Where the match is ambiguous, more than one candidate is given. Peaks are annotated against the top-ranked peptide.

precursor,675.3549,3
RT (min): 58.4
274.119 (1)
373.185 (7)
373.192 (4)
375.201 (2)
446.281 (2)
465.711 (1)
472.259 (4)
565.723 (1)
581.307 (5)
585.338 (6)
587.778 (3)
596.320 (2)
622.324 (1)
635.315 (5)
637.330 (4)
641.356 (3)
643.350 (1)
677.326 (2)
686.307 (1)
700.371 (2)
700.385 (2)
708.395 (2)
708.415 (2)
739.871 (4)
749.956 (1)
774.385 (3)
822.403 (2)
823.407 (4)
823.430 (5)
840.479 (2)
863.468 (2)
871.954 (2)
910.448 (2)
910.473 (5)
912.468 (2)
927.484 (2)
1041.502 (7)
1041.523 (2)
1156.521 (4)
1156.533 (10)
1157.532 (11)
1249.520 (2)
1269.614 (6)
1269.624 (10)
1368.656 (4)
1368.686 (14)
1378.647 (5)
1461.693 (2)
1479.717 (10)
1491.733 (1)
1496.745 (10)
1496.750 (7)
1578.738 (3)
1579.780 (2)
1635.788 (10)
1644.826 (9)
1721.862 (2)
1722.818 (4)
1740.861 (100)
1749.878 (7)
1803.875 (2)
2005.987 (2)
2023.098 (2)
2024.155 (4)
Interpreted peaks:
1740.861 → y14
1368.686 → y11
1157.532 → y9+i
1156.533 → y9
1479.717 → y12-NH3
1496.745 → y12
1041.502 → y8
373.185 → int(PFQ)
585.338 → int(PFQVI)
1269.614 → y10
910.473 → y7
635.315 → y10^2
823.430 → y6
472.259 → int(PFQV)
739.871 → y12-H2O^2
700.371 → int(PFQVID)
822.403 → y13^2
927.484 → y15^2
375.201 → int(FQV)
708.395 → y5
Interpretation: LGIPFQVIDMSDLYKER
Posterior probability: 99%
Chemical formula: C92H146N22O27S | Theoretical neutral mass: 2023.0448 Da | Mass error: -1.0 ppm | Cleavages seen: 11 of 16 | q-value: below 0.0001 | Protein match: tRNA-specific 2-thiouridylase MnmA (mnmA, A0A3M7LFG4)

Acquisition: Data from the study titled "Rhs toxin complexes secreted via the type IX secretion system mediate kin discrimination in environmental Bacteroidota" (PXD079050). Source species: Chryseobacterium nematophagum. Conditions of this sample: material: culture supernatant (secreted proteins); time: overnight culture; extract: TCA precipitation. The proteins underwent trypsin digestion. Instrument: timsTOF HT.